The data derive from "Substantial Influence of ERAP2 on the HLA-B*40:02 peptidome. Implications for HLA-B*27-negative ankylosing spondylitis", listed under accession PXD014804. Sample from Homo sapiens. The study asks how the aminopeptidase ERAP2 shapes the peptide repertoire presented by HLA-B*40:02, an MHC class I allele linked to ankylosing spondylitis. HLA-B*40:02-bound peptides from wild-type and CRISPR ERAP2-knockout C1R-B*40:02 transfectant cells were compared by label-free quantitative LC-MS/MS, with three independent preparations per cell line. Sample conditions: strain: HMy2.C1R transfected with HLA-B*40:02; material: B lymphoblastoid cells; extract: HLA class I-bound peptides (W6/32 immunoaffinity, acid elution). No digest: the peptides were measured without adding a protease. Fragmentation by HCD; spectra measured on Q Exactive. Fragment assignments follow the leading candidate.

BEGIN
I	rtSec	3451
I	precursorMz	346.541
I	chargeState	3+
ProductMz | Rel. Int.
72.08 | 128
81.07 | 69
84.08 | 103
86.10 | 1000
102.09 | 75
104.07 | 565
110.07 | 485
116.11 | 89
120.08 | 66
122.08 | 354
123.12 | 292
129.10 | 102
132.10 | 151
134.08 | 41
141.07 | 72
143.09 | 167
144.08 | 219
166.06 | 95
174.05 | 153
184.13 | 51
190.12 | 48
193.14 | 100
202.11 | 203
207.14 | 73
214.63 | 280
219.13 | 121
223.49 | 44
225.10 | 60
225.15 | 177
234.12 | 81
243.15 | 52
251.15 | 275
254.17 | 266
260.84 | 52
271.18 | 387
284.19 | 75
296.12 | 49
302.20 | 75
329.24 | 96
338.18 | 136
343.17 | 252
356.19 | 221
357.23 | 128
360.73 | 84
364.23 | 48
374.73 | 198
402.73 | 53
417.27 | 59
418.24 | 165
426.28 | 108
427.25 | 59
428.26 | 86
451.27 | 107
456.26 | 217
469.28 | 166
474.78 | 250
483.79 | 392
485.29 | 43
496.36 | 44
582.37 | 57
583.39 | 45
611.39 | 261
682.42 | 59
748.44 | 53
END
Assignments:
y1 +L	132.10
y2 +S	219.13
y3 +H	356.19
y4 +I	469.28
y5 +L	582.37
y7^2 +RI	426.28
y8^2 +D	483.79
b3 +ADR	343.17
b4 +I	456.26
b6 +LI	682.42
y3-18	338.18
y4-18	451.27
y7-18^2	417.27
y8-18^2	474.78
a4	428.26
LIH internal	364.23
RILI internal	496.36
imm(L/I)	86.10
imm(H)	110.07
Assignment: ADRILIHSL
Reliability: near certain, 99%
Formula: C46H80N14O13; Intensity explained: 39%; Cleavages seen: 8 of 8; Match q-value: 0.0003; From protein: Coiled-coil domain-containing protein 22 (CCDC22, O60826); Observed mass: 1036.601 Da; Residues the ladder does not order: none